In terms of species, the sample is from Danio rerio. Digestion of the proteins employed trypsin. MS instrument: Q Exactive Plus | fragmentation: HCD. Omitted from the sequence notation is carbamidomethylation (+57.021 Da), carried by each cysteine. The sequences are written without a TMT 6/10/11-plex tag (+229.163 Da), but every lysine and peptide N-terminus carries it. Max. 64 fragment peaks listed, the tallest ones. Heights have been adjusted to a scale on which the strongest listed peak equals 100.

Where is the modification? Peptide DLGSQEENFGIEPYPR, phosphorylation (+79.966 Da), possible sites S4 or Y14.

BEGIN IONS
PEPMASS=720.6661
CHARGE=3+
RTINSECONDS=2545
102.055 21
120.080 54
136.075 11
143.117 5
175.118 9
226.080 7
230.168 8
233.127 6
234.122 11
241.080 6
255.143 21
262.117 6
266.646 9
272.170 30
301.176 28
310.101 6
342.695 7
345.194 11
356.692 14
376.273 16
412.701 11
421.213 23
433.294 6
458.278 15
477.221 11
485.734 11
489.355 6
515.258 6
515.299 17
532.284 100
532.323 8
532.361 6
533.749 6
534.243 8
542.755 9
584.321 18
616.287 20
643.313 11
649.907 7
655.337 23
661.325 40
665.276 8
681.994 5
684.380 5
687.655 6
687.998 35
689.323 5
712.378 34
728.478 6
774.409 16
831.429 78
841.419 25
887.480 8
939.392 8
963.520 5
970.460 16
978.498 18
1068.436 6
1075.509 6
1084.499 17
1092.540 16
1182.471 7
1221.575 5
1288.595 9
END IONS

Modification at S4 explains y4 at 532.284, y5 at 661.325 and y7 at 831.429; modification at Y14 does not. The site is S4, and the peptide is written DLGS(ph)QEENFGIEPYPR.

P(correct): 99%
Marked peaks: y1 (175.118), y2 (272.170), y4 (532.284), y4^2+ (266.646), y5 (661.325), y6 (774.409), y7 (831.429), y8 (978.498), y9 (1092.540), y10 (1221.575), b1 (345.194), b2 (458.278), b3 (515.299), b6 (939.392), b7 (1068.436), b8 (1182.471), y2-17 (255.143), y4-17 (515.258), y5-18 (643.313), y9-17 (1075.509), b4-98 (584.321), b5-98 (712.378), b6-98 (841.419), b7-98 (970.460), b8-98 (1084.499), b10-98 (1288.595), p-98^3+ (687.998), internal-NF-28 (234.122), internal-NF (262.117), E immonium (102.055), F immonium (120.080), Y immonium (136.075), tag ion (230.168)